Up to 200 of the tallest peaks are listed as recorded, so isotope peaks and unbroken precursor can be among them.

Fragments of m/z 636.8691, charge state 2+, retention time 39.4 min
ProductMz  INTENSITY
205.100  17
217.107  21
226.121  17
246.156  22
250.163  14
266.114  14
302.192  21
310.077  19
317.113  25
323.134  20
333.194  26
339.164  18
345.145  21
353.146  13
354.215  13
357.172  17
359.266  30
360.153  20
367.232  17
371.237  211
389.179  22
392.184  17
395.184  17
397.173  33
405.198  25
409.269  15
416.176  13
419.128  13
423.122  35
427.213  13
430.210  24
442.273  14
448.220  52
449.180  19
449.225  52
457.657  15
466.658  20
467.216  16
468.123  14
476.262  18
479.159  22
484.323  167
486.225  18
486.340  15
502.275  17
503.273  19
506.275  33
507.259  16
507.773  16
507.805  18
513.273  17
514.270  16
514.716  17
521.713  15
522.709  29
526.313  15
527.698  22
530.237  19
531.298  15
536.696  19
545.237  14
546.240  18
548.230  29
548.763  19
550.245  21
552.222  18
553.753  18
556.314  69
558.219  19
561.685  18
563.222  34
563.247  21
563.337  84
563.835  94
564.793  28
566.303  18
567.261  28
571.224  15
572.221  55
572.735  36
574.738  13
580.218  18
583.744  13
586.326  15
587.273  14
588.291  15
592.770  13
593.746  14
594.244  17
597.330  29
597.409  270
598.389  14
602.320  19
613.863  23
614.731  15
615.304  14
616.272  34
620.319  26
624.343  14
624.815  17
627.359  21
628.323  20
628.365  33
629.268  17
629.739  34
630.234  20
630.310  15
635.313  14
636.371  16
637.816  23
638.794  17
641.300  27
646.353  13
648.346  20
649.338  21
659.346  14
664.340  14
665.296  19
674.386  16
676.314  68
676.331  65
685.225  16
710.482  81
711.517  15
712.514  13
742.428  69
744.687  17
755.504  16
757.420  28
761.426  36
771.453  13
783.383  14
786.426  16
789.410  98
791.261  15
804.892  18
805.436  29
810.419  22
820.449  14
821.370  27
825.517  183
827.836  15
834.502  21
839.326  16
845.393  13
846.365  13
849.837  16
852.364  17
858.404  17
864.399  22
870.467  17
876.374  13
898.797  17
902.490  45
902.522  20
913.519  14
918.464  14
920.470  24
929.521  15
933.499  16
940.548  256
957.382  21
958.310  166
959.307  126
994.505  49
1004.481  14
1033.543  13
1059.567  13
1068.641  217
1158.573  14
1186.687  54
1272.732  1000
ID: FGKDDIIIPVR - 0.99
Chemical formula: C59H97N15O16
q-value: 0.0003
Order taken from the database: P9-R11
Peaks accounted for: 371.237 is y3+ +PVR, 484.323 is y4+ +I, 597.409 is y5+ +I, 710.482 is y6+ +I, 825.517 is y7+ +D, 940.548 is y8+ +D, 1068.641 is y9+ +K, 563.337 is y10++ +G, 205.100 is b2+ +FG, 333.194 is b3+ +K, 448.220 is b4+ +D, 563.247 is b5+ +D, 676.331 is b6+ +I, 789.410 is b7+ +I, 902.490 is b8+ +I, 354.215 is y3-NH3+, 526.313 is y9-NH3++, 430.210 is b4-H2O+, 545.237 is b5-H2O+, 628.365 is precursor-NH3++, 1272.732 is precursor+, 416.176 is int GKDD, 563.835 is y10++ isotope

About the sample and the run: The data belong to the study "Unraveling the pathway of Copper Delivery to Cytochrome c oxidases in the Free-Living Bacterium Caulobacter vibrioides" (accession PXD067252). The origin of the sample is Caulobacter vibrioides NA1000. Conditions of this sample: strain: NA1000; material: whole cells. The digesting enzyme was trypsin. Mass spectrometer: timsTOF Pro.